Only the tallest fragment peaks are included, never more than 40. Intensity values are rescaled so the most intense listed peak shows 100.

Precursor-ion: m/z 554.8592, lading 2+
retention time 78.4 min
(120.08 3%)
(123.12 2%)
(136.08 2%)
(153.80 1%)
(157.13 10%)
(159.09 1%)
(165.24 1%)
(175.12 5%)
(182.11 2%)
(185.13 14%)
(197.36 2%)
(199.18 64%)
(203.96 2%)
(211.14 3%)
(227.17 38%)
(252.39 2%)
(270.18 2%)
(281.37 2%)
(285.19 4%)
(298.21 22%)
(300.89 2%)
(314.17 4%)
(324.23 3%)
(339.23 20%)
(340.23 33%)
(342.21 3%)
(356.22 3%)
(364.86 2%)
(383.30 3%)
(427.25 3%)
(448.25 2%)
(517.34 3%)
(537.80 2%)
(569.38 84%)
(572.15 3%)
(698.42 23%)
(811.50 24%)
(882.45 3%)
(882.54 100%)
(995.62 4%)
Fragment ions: 882.54 y8 | 569.38 y5 | 199.18 a2 | 227.17 b2 | 811.50 y7 | 698.42 y6 | 298.21 b3 | 185.13 internal-IA | 157.13 internal-IA-28 | 175.12 y1 | 285.19 y5^2+ | 995.62 y9 | 314.17 internal-ALE | 342.21 y3-17 | 324.23 internal-PLL | 211.14 internal-PL | 427.25 internal-IALE
Candidates: {"LIALEPLLAR": "99%"}
Formula: C52H93N13O13 | Precursor mass error: +2.0 ppm | Explained intensity: 81% | Bond coverage: 6 of 9 | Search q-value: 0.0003 | Source protein: 4-alpha-glucanotransferase (THSYN_00815, A0A2K8UGB9) | Residues: 81-90 | Species: Candidatus Thiodictyon | Measured neutral mass: 1107.704 Da | Stretches of unproven order: P6-A9

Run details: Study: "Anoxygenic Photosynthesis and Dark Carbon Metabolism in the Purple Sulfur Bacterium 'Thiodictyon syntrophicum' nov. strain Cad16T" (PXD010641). The biological material was derived from Candidatus Thiodictyon syntrophicum str. Cad16. Sample details: strain: Cad16T; genome: GCA_002813775.1; material: cells from in situ dialysis bag culture; medium: autotrophic Pfennig's medium II; setting: Lake Cadagno chemocline, in situ. Peptides were produced with trypsin as the protease. For these measurements the instrument was Q Exactive and fragmentation was done by HCD.